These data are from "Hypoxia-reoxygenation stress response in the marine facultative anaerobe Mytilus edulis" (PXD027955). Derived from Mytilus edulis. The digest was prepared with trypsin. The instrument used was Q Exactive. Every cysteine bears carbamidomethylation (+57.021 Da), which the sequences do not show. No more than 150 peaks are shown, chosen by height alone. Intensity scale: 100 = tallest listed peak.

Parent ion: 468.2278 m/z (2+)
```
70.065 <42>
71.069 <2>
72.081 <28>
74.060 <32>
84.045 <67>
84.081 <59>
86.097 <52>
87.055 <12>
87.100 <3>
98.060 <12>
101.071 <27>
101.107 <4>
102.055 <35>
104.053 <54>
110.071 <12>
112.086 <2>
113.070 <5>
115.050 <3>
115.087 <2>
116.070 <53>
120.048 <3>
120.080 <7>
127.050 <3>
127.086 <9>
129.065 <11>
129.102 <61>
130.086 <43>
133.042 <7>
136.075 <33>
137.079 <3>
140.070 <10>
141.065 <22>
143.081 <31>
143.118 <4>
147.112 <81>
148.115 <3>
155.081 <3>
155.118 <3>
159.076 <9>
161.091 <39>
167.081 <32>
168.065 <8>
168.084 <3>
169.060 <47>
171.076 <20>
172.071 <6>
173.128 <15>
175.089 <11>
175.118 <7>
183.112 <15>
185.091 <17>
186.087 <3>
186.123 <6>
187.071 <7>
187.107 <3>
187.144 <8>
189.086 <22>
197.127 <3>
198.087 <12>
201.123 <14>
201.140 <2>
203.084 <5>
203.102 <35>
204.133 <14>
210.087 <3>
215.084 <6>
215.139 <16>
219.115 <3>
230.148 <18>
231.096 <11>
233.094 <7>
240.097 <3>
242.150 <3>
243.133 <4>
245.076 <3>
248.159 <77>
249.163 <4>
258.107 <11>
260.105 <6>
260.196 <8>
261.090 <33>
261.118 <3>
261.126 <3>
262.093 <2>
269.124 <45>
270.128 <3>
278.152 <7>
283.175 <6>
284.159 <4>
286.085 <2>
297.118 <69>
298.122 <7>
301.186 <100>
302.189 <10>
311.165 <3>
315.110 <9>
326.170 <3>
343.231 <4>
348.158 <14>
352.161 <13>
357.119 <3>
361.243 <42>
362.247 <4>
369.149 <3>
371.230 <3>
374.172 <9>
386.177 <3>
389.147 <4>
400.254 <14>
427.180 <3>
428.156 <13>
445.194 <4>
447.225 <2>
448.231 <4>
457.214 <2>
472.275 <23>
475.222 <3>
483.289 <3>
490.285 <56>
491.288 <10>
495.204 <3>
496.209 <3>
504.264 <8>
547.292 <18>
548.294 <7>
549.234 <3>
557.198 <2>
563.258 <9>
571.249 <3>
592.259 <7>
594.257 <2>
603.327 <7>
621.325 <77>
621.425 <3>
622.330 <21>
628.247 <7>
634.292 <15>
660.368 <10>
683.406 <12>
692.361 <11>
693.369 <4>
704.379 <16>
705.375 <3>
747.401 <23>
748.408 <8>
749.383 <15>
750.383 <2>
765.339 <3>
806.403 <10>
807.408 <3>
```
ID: EGGAMELTK (confidence 0.99)
PTMs: none; Formula: C38H66N10O15S; Calculated mass: 934.4430 Da; Matched intensity: 47%; Precursor neutral mass: 934.441 Da; Order not fixed by the main ion series: none
What each peak is: 74.060 -> immonium T, 84.045 -> immonium E-H2O, 84.081 -> immonium K-NH3, 86.097 -> immonium L/I, 87.100 -> immonium L/I iso1, 101.107 -> immonium K, 102.055 -> a1, 104.053 -> immonium M, 129.102 -> y1-H2O, 130.086 -> y1-NH3, 147.112 -> y1, 148.115 -> y1 iso1, 159.076 -> a2, 169.060 -> b2-H2O, 186.087 -> int GGA, 187.071 -> b2, 230.148 -> y2-H2O, 248.159 -> y2, 249.163 -> y2 iso1, 260.105 -> int GAM, 297.118 -> b4-H2O, 298.122 -> b4-H2O iso1, 311.165 -> y5^2, 343.231 -> y3-H2O, 361.243 -> y3, 362.247 -> y3 iso1, 374.172 -> int MEL, 389.147 -> int GAME, 428.156 -> b5-H2O, 472.275 -> y4-H2O, 475.222 -> int MELT, 490.285 -> y4, 491.288 -> y4 iso1, 557.198 -> b6-H2O, 621.325 -> y5, 622.330 -> y5 iso1, 692.361 -> y6, 693.369 -> y6 iso1, 749.383 -> y7, 750.383 -> y7 iso1, 806.403 -> y8, 807.408 -> y8 iso1